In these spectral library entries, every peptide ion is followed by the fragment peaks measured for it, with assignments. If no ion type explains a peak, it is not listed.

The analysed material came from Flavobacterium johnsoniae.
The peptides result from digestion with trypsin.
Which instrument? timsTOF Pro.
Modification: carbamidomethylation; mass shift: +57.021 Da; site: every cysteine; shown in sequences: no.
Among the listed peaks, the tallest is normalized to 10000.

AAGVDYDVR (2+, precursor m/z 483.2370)
- 257.16; 289 [y2-17]
- 274.18; 717 [y2]
- 383.69; 261 [y6(2+)]
- 394.13; 147 [internal-DYD]
- 414.21; 248 [b5]
- 552.28; 2219 [y4]
- 667.31; 10000 [y5]
- 748.36; 318 [y6-18]
- 766.38; 1022 [y6]
- 823.39; 4995 [y7]
- 894.43; 627 [y8]
Estimated confidence: 0.99

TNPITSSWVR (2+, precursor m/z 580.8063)
- 211.15; 278 [internal-PI]
- 216.10; 313 [b2]
- 313.15; 215 [b3]
- 464.26; 438 [y8-18(2+)]
- 510.25; 219 [b5-17]
- 547.30; 497 [y4]
- 614.32; 192 [b6]
- 634.33; 939 [y5]
- 717.37; 239 [y6-18]
- 735.37; 5522 [y6]
- 848.46; 845 [y7]
- 945.52; 10000 [y8]
Estimated confidence: 0.99

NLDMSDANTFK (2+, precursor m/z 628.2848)
- 334.10; 523 [internal-DMS]
- 388.14; 441 [internal-SDAN]
- 474.20; 420 [b4]
- 509.27; 1729 [y4]
- 580.31; 1329 [y5]
- 658.25; 386 [b6-18]
- 695.34; 2231 [y6]
- 782.37; 4641 [y7]
- 895.39; 282 [y8-18]
- 913.41; 2534 [y8]
- 1028.44; 10000 [y9]
Estimated confidence: 0.99